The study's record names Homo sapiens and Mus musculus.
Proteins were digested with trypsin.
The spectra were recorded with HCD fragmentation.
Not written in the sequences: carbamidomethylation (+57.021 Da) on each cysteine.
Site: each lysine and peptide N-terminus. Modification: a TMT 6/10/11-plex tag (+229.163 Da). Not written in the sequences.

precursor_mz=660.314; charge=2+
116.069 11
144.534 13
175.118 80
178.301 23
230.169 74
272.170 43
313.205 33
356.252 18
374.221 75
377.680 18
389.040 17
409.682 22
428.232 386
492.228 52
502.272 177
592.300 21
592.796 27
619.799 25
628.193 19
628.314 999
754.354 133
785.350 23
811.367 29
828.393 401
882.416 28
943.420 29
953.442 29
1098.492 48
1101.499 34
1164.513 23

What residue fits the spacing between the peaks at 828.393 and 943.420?
The observed gap, 115.027, agrees with the residue mass of aspartate (D), 115.027.

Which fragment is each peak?
175.118	y1 +R
502.272	y4 +QAQ
828.393	y7 +PND
943.420	y8 +D
492.228	b2 +M(+15.99)D
811.367	y7-NH3
428.232	b2-CH4SO
754.354	b5-CH4SO
882.416	b6-CH4SO
628.314	prec-CH4SO(2+)
230.169	whole tag

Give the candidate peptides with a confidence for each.
#1 M(+15.99)DPNDQAQR (0.99)